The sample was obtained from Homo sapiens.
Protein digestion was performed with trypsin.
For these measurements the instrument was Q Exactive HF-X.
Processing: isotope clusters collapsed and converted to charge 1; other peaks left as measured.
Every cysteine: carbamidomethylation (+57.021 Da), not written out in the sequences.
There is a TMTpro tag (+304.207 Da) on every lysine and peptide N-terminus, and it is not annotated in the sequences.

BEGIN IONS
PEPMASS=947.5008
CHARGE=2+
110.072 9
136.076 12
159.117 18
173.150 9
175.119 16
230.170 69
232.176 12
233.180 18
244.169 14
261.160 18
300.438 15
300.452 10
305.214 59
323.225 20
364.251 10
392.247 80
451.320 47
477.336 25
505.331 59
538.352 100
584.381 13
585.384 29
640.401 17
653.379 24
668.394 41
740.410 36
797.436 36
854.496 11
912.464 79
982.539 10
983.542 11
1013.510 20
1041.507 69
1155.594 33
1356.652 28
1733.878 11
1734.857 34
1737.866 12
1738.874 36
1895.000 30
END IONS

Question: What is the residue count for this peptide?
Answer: Number of residues: 11.

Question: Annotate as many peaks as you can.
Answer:
m/z 451.320: y1 +K
m/z 538.352: y2 +S
m/z 653.379: y3 +D
m/z 740.410: y4 +S
m/z 982.539: y6 +EI
m/z 392.247: b1 +S
m/z 505.331: b2 +L
m/z 668.394: b3 +Y
m/z 797.436: b4 +E
m/z 912.464: b5 +D
m/z 1041.507: b6 +E
m/z 1356.652: b9 +ISD
m/z 364.251: a1
m/z 477.336: a2
m/z 640.401: a3
m/z 1013.510: a6
m/z 136.076: imm. Y
m/z 305.214: whole tag
m/z 983.542: y6 isotope

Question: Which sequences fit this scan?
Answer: SLYEDEISDSK (99%)

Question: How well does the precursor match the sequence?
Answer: We calculate m/z 947.5005, so the error is +0.3 ppm.

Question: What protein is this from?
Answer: Vacuolar protein sorting-associated protein 35 (VPS35, Q96QK1), residues 612 to 622.